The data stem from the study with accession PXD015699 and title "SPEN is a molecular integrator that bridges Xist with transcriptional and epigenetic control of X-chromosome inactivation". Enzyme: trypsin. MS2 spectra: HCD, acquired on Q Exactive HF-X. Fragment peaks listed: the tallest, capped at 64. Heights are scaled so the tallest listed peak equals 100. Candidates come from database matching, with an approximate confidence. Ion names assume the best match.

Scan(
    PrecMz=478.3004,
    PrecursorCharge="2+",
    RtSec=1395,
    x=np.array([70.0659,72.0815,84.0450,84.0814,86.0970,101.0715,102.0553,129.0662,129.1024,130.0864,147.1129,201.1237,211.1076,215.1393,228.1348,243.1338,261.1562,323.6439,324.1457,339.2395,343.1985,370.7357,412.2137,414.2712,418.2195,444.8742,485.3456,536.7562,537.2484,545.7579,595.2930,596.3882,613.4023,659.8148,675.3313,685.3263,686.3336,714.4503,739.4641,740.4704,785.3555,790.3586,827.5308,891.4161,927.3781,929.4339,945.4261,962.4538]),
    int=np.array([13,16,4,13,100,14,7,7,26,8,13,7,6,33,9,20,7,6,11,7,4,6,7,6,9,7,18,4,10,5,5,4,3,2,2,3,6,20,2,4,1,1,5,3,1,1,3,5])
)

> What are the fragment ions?
147.1129 → y1 +K
485.3456 → y4 +PLK
613.4023 → y5 +Q
714.4503 → y6 +T
827.5308 → y7 +I
414.2712 → y7^2+
129.0662 → b2 +GA
343.1985 → b4 +IT
129.1024 → y1-H2O
130.0864 → y1-NH3
101.0715 → a2
215.1393 → int. IT
339.2395 → int. PLK
70.0659 → imm(P)
84.0450 → imm(Q-NH3)
84.0814 → imm(K-NH3)
86.0970 → imm(L/I)

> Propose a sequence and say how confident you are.
GAITQPLKK - confident